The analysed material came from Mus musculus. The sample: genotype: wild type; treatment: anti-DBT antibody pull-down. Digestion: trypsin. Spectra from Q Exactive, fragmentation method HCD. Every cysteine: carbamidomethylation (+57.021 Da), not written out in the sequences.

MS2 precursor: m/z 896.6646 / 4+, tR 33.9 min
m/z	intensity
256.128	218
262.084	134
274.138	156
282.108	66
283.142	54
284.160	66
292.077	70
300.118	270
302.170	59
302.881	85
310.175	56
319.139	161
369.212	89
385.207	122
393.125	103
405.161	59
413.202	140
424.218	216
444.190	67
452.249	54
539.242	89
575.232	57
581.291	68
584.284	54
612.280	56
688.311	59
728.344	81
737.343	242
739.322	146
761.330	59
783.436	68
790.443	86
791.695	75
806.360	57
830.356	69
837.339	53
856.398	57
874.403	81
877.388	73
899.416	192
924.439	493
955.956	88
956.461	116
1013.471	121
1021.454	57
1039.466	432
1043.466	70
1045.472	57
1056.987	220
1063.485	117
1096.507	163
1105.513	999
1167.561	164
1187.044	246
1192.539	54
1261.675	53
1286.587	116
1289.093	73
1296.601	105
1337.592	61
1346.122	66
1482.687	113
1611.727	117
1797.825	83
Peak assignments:
256.128 b3-H2O
262.084 internal TC
274.138 b3
282.108 internal PSD-H2O
284.160 internal SLT-H2O
292.077 internal CM
300.118 internal PSD
302.170 internal SLT
310.175 y2
319.139 internal NGF
369.212 b4-H2O
393.125 internal TCM
405.161 internal CMI
413.202 internal PSDI
424.218 y3
539.242 y4
584.284 y10 2+
737.343 y19 3+
739.322 y6
761.330 b7-H2O
791.695 y20 3+
806.360 y13 2+
899.416 y15 2+
924.439 y8
955.956 y16 2+
956.461 y16 2+ 13C
1013.471 y17 2+
1021.454 y9-H2O
1039.466 y9
1045.472 b10-H2O
1056.987 y18 2+
1063.485 b10
1096.507 y19-H2O 2+
1105.513 y19 2+
1167.561 y10
1187.044 y20 2+
1192.539 b11-H2O
1289.093 y22 2+
1296.601 y11
1337.592 y23-NH3 2+
1482.687 y12
1611.727 y13
1797.825 y15
Candidate: SVSLTCMINGFYPSDISVEWEKN(+0.98)GKAEDNYK with an M+1 precursor
Probability: 90%
Other contenders: none found
Chemical formula: C157H236N38O54S2 | Matched intensity: 82% | Neutral mass: 3582.629 Da (M+1 peak)